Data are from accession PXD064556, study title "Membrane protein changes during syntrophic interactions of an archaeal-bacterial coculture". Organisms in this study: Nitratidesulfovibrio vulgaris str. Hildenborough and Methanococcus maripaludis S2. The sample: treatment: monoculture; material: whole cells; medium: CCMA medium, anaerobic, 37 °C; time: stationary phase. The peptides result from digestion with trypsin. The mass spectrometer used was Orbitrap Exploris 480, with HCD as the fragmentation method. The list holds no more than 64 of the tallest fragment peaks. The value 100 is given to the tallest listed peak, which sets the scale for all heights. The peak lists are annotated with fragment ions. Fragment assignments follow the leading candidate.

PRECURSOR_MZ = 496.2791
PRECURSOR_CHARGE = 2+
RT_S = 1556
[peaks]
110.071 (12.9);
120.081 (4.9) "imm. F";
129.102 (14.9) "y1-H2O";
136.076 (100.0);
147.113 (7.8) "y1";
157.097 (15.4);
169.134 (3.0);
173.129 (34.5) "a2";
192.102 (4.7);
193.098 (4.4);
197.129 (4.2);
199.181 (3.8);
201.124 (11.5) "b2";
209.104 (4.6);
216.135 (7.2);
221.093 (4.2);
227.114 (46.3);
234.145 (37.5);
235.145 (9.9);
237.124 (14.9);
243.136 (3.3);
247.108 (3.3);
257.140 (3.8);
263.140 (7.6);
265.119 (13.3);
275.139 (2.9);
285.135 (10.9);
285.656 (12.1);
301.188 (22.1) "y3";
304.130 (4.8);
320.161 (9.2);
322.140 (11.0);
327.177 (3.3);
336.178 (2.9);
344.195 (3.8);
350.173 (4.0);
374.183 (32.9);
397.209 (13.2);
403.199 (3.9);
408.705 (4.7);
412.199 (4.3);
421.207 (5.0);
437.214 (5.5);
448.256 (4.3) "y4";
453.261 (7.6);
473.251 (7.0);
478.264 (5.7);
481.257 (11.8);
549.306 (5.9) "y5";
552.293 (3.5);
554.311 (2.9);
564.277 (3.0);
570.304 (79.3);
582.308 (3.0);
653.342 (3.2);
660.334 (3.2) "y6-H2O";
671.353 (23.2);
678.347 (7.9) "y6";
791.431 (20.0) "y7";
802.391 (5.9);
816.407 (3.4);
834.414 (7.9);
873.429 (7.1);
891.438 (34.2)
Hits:
1. SILETFPGK 99%
Mods: none
Share of listed intensity explained: 17%
From protein: Pyruvate synthase subunit PorC (porC, Q6LX45)
Protein positions: 149-157